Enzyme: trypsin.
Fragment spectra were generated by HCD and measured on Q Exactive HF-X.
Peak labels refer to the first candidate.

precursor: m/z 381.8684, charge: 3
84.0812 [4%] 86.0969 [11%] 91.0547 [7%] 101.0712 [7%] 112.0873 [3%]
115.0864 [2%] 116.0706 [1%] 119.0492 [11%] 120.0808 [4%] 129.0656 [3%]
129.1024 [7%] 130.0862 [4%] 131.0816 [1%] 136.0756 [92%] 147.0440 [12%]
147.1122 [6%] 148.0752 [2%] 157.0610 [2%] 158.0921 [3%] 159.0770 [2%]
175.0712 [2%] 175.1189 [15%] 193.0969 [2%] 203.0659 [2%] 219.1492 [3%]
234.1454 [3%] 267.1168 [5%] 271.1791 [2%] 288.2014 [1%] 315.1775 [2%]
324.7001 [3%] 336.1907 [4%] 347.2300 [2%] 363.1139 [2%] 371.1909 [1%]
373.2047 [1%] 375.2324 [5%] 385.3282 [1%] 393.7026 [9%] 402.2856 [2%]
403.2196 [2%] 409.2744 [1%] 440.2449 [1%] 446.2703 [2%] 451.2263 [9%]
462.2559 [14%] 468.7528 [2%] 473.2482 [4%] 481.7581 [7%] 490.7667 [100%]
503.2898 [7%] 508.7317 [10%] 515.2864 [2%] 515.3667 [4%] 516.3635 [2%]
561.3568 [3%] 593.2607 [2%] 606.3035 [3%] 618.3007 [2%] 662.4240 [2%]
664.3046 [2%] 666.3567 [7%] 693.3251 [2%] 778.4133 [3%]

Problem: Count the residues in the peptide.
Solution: Number of residues: 10.

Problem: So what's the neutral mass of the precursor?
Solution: 1142.583 Da, from (m/z − 1.00728) × 3.

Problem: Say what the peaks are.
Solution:
ion	m/z
y1	175.1189
y2	288.2014
y3	375.2324
y4	446.2703
y5	503.2898
y6	666.3567
y8²⁺	462.2559
y9²⁺	490.7667
y1-NH3	158.0921
y2-NH3	271.1791
y7-NH3²⁺	403.2196
y9-H2O²⁺	481.7581
a2	193.0969
internal GA-CO	101.0712
internal GA	129.0656
internal GT-CO	131.0816
internal GT	159.0770
internal GTR	315.1775
immonium L/I	86.0969
immonium R-NH3	112.0873
immonium Y	136.0756

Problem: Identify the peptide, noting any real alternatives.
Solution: YGTRYGASLR
Estimated probability: 0.99
Other contenders: none

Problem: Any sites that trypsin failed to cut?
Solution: Yes, 1: after R4.